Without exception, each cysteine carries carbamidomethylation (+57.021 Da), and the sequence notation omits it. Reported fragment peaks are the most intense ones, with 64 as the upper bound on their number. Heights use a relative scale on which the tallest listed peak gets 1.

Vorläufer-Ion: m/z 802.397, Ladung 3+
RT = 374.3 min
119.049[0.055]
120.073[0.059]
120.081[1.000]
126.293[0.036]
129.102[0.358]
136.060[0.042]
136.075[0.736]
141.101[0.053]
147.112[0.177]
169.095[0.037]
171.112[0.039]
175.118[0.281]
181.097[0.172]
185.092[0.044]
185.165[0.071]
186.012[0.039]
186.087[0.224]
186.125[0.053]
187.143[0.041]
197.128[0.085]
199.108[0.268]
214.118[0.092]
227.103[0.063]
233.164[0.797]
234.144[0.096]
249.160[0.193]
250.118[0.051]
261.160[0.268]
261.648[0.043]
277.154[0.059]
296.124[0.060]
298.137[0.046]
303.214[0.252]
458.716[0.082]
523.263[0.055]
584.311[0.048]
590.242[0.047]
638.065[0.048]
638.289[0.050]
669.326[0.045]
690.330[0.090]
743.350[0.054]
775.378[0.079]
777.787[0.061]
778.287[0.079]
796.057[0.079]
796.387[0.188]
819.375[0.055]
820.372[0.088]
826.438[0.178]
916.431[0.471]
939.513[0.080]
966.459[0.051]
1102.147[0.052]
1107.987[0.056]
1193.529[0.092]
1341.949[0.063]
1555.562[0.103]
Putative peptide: IGRQELEIVSGDDHICFTTSK
Certainty: highly likely
Other contenders: none found
Modifications: only the fixed ones | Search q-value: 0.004 | Measured neutral mass: 2404.169 Da
Annotated peaks: y1+ = 147.11, y2+ = 234.14, b2+ = 171.11, b5+ = 584.31, b7+ = 826.44, b8+ = 939.51, b14++ = 775.38, y1-H2O+ = 129.10, precursor-H2O+++ = 796.39, F immonium = 120.08

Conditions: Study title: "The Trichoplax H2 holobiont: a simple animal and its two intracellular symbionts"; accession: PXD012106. The sample comes from Trichoplax sp. H2. The sample: material: whole animals. Protease used: trypsin. Acquisition details: instrument Q Exactive, fragmentation HCD.